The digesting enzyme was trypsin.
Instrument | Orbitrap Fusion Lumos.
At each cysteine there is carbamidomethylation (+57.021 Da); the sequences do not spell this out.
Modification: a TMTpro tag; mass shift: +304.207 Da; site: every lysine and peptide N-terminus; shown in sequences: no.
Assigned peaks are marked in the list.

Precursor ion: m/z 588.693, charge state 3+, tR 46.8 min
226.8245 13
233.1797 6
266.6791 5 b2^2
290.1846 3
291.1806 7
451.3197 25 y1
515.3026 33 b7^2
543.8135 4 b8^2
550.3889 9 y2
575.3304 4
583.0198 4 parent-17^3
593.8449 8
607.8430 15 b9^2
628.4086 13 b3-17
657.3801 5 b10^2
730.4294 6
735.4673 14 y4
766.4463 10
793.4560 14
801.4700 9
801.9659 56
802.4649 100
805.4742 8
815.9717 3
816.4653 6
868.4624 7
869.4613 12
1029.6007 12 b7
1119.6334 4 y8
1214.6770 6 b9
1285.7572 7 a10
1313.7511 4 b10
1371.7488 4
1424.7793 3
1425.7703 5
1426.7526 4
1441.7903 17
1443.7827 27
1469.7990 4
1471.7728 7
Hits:
#1 ARLPATDGQVK - confident, 99%
Calculated mass: 1763.0551 Da | Bond coverage: 6 of 10 | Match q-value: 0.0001 | Neutral mass: 1763.057 Da | Stretches of unproven order: A1-R2, P4-D7